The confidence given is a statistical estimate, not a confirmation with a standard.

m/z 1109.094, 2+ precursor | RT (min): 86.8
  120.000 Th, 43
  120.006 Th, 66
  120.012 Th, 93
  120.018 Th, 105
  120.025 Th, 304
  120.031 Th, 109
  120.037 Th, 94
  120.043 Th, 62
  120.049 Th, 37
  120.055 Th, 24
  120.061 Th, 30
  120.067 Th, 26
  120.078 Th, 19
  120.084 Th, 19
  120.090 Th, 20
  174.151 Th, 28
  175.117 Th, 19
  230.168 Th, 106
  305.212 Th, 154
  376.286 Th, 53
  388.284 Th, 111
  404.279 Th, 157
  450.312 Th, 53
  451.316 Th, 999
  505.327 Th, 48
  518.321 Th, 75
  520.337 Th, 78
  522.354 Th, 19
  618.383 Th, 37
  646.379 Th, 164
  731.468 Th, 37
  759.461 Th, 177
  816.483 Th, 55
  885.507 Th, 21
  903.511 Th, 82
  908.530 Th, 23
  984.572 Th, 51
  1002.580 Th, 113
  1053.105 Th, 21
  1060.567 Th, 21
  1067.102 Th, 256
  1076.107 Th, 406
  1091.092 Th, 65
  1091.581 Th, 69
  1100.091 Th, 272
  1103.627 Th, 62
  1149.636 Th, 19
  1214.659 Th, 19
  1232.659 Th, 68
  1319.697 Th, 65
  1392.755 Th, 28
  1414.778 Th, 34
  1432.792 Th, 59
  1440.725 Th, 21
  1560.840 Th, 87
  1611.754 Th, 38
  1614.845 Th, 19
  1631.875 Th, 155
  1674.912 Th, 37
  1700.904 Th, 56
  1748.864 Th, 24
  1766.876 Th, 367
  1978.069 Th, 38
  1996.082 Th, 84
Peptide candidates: {"(tmtpro)-VNQIGSVTEAIQAC(triox)K(tmtpro)": "85%"}
Modifications: a TMTpro tag on the N-terminus, trioxidation on C14 and a TMTpro tag on K15; Calculated monoisotopic mass: 2216.1968 Da; Explained intensity: 49%; From protein: Gamma-enolase (ENO2, P09104); Species: Homo sapiens; Precursor neutral mass: 2216.173 Da; Stretches of unproven order: A10-C14
Fragment assignments: whole tag at 305.212; a1 at 376.286; b1 at 404.279; y1 at 451.316; b2 at 518.321; a3 at 618.383; b3 at 646.379; a4 at 731.468; b4 at 759.461; b5 at 816.483; b6-H2O at 885.507; b6 at 903.511; b7-H2O at 984.572; b7 at 1002.580; parent-H2O^2+ at 1100.091; b8 at 1103.627; b9-H2O at 1214.659; b9 at 1232.659; y11-H2O at 1440.725; b14-H2O at 1748.864; b14 at 1766.876

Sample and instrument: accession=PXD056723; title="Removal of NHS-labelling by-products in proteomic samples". The study's record names Homo sapiens and Bos taurus. Recorded for this sample: strain: Expi293; material: cell line tryptic peptides; treatment: pooled quench conditions; extract: phosphopeptide enriched (Zr IMAC); pooled channels: Tris, hydroxylamine, methylamine quench. The digesting enzyme was trypsin. Spectra were recorded on Orbitrap Ascend using HCD fragmentation.